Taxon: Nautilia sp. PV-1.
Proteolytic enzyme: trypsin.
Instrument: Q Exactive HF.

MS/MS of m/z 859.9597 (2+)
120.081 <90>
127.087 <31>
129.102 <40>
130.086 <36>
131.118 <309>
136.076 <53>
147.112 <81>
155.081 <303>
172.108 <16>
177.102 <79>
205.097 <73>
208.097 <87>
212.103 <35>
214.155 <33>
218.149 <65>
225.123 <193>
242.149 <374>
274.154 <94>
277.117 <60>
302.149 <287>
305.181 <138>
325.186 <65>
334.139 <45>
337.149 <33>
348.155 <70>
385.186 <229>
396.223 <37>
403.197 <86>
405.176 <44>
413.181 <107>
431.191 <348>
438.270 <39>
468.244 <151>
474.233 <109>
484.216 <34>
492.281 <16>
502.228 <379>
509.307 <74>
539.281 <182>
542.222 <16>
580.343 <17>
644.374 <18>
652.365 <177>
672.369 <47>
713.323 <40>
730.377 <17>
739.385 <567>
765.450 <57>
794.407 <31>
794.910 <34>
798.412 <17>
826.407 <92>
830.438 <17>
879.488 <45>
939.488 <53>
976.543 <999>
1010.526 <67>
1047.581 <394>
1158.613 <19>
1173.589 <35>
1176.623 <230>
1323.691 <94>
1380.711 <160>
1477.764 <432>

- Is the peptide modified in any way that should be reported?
  None to report.

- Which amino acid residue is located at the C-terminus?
  Lysine, written K.

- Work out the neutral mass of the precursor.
  1717.905 Da, which is the difference m/z − 1.00728 multiplied by 2.

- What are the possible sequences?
  LQPGFEAPNILAYSAK - 99%

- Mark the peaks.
  147.112 = y1, 218.149 = y2, 305.181 = y3, 468.244 = y4, 539.281 = y5, 652.365 = y6, 765.450 = y7, 879.488 = y8, 976.543 = y9, 1047.581 = y10, 1176.623 = y11, 1323.691 = y12, 1380.711 = y13, 1477.764 = y14, 739.385 = y14^2, 242.149 = b2, 396.223 = b4, 129.102 = y1-H2O, 130.086 = y1-NH3, 1158.613 = y11-H2O, 730.377 = y14-H2O^2, 794.407 = y15-H2O^2, 225.123 = b2-NH3, 214.155 = a2, 127.087 = internal PG-CO, 155.081 = internal PG, 177.102 = internal GF-CO, 205.097 = internal GF, 212.103 = internal PN, 277.117 = internal FE, 302.149 = internal PGF, 325.186 = internal PNI, 334.139 = internal GFE, 348.155 = internal FEA, 405.176 = internal GFEA, 431.191 = internal PGFE, 438.270 = internal PNIL, 502.228 = internal PGFEA, 509.307 = internal PNILA, 672.369 = internal PNILAY, 120.081 = Imm-F, 136.076 = Imm-Y, 794.910 = y15-H2O^2 13C

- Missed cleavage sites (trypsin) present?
  Zero missed sites.

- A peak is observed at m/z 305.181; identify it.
  m/z: 305.181 | Ion: y3 | Description: the last 3 residues (SAK), charge 1+

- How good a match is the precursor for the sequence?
  The error is +0.5 ppm, given a calculated m/z of 859.9592.

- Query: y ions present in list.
  y1, y2, y3, y4, y5, y6, y7, y8, y9, y10, y11, y12, y13 and y14.